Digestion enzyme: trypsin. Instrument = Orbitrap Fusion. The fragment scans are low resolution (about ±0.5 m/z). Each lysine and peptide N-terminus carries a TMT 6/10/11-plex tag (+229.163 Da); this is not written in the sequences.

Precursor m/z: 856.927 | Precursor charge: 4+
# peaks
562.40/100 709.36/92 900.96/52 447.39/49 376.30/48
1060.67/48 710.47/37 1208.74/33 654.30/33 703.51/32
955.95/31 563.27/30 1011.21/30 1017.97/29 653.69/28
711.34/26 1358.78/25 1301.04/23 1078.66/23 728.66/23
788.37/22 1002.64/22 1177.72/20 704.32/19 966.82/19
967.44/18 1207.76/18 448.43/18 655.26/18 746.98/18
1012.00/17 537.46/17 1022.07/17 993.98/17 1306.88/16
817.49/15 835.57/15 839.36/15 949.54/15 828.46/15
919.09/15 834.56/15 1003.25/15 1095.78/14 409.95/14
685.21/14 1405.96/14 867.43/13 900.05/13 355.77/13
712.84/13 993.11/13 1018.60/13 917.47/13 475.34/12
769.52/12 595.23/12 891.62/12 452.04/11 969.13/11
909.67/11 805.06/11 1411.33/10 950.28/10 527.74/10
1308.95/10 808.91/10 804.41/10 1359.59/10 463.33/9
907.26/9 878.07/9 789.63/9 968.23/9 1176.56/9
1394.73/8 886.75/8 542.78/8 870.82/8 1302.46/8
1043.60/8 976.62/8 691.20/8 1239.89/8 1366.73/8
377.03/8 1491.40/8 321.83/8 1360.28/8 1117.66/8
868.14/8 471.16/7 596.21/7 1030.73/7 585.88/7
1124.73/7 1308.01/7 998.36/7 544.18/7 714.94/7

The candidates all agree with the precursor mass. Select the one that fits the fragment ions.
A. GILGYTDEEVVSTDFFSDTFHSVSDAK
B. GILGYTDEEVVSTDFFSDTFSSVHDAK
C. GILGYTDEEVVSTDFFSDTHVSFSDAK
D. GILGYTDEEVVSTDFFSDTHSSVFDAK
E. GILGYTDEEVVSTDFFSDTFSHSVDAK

D - GILGYTDEEVVSTDFFSDTHSSVFDAK.

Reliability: almost certain
Peak labels: y1 (376.30), y2 (447.39), y3 (562.40), y4 (709.36), b6 (834.56), b7 (949.54), b8 (1078.66), b11²⁺ (703.51), b23²⁺ (1358.78), y2 iso1 (448.43), y3 iso1 (563.27), y4 iso1 (710.47)